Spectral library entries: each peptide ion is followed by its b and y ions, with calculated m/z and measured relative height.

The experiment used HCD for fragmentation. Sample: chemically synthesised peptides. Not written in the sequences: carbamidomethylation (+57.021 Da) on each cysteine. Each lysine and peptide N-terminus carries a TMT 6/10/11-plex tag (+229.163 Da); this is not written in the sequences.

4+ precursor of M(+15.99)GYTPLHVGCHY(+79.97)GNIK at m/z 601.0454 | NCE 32
376.276 999 y1+
434.227 100 b2+
489.360 330 y2+
498.569 619 y10+++
500.243 160 b11+++
520.760 190 y6++
523.271 430 b7++
568.615 320 y12+++
572.805 150 b8++
597.290 819 b3+
600.260 180 b13+++
602.297 40 y13+++
603.403 210 y3+
629.286 989 y8++
638.274 270 b14+++
660.424 509 y4+
675.969 50 b15+++
678.820 959 y9++
681.331 170 b10++
698.338 599 b4+
747.350 709 y10++
749.860 140 b11++
803.892 170 y11++
852.418 250 y12++
903.454 160 y5+
908.475 380 b6+
956.907 60 b14++

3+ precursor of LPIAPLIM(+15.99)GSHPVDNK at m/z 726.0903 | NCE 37
343.254 490 b1+
376.276 110 y1+
401.237 120 y5++
440.307 30 b2+
469.766 60 y6++
490.319 310 y2+
541.793 30 y8++
553.391 110 b3+
605.346 180 y3+
615.311 40 y9++
624.428 430 b4+
671.853 20 y10++
688.402 50 b11++
704.414 130 y4+
721.481 10 b5+
776.921 90 y12++
801.467 999 y5+
812.440 50 y13++
834.565 230 b6+
917.508 60 y15++
938.526 50 y6+
947.649 120 b7+
1025.558 20 y7+
1082.579 70 y8+
1094.684 20 b8+
1151.706 10 b9+
1229.615 20 y9+
1238.738 40 b10+

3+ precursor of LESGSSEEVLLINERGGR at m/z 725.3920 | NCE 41
175.119 430 y1+
223.135 400 y4++
232.140 80 y2+
287.656 80 y5++
289.162 549 y3+
343.254 480 b1+
344.678 60 y6++
401.220 150 y7++
445.263 170 y4+
457.762 180 y8++
472.297 579 b2+
514.304 160 y9++
559.329 220 b3+
563.838 260 y10++
574.306 80 y5+
616.350 300 b4+
688.349 170 y6+
692.881 40 y12++
703.382 569 b5+
736.397 30 y13++
779.913 50 y14++
790.414 460 b6+
801.433 180 y7+
808.424 80 y15++
851.940 190 y16++
914.517 150 y8+
916.461 190 y17++
919.457 719 b7+
1000.529 120 b17++
1027.601 120 y9+
1048.500 999 b8+
1126.669 30 y10+
1147.568 290 b9+
1255.712 20 y11+
1260.652 80 b10+

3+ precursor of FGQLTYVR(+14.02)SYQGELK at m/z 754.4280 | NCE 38
376.276 290 y1+
377.239 170 b1+
434.260 100 b2+
489.360 230 y2+
562.319 200 b3+
604.853 50 b8++
618.402 60 y3+
648.369 20 b9++
675.424 380 y4+
743.417 30 y10++
776.450 220 b5+
793.941 100 y11++
803.482 110 y5+
822.441 20 b12++
850.483 50 y12++
886.962 120 b13++
914.512 20 y13++
939.514 180 b6+
943.023 190 y14++
966.546 110 y6+
1038.582 130 b7+
1053.578 999 y7+

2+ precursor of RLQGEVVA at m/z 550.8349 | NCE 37
189.123 150 y2+
342.721 30 b4++
386.271 30 b1+
407.243 999 b5++
456.777 539 b6++
499.355 20 b2+
506.311 290 b7++
684.435 20 b4+
813.478 300 b5+
912.546 190 b6+

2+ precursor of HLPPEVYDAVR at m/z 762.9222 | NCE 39
175.119 210 y1+
345.224 380 y3+
367.229 999 b1+
402.234 40 b5++
451.768 30 b6++
460.251 30 y4+
480.313 450 b2+
590.814 60 b8++
623.315 40 y5+
722.383 120 y6+
851.426 30 y7+
902.530 40 b6+
948.479 90 y8+
1045.531 809 y9+
1158.615 180 y10+
1350.725 40 b10+

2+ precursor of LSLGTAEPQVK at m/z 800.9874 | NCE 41
343.254 619 b1+
376.276 739 y1+
430.286 609 b2+
475.344 330 y2+
543.370 210 b3+
600.392 230 b4+
603.403 100 y3+
700.456 999 y4+
701.440 519 b5+
772.477 340 b6+
829.498 100 y5+
900.535 80 y6+
901.519 509 b7+
1001.583 70 y7+
1058.604 120 y8+
1126.631 110 b9+
1225.699 80 b10+
1258.720 70 y10+

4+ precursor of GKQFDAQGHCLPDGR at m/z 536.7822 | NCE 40
175.119 100 y1+
222.614 30 y4++
232.140 999 y2+
287.192 10 b1+
322.728 40 b2++
347.167 70 y3+
386.758 130 b3++
409.184 10 y11+++
427.701 40 y7++
444.220 400 y4+
456.211 10 y8++
460.292 70 b4++
476.598 60 b9+++
517.805 969 b5++
529.942 20 b10+++
553.324 290 b6++
557.304 200 y5+
617.353 500 b7++
645.864 689 b8++
714.393 60 b9++
717.335 350 y6+
854.394 40 y7+
911.415 60 y8+
1034.604 50 b5+
1105.641 30 b6+
1233.699 10 b7+
1290.721 20 b8+

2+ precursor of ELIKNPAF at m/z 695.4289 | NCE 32
237.123 20 y2+
334.176 130 y3+
359.213 280 b1+
448.219 30 y4+
471.823 260 b4++
472.297 240 b2+
528.845 969 b5++
577.371 190 b6++
585.381 210 b3+
612.889 999 b7++
805.477 150 y5+
918.561 80 y6+
942.639 40 b4+
1031.645 120 y7+
1056.682 90 b5+

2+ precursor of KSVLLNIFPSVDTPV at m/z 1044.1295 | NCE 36
215.139 545 y2+
316.187 76 y3+
587.428 121 b1+
613.915 999 b7++
674.460 76 b2+
687.450 454 b8++
714.367 45 y7+
773.529 136 b3+
779.492 45 b10++
861.435 15 y8+
886.613 166 b4+
999.697 166 b5+
1113.740 424 b6+
1226.824 287 b7+
1373.892 212 b8+

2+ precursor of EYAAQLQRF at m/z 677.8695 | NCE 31
166.086 83 y1+
322.187 83 y2+
359.213 458 b1+
450.246 83 y3+
522.276 250 b2+
563.330 42 y4+
593.313 333 b3+
595.330 666 b8++
664.350 541 b4+
691.389 125 y5+
762.426 208 y6+
792.409 999 b5+
833.463 291 y7+
905.493 583 b6+
996.526 708 y8+
1033.552 291 b7+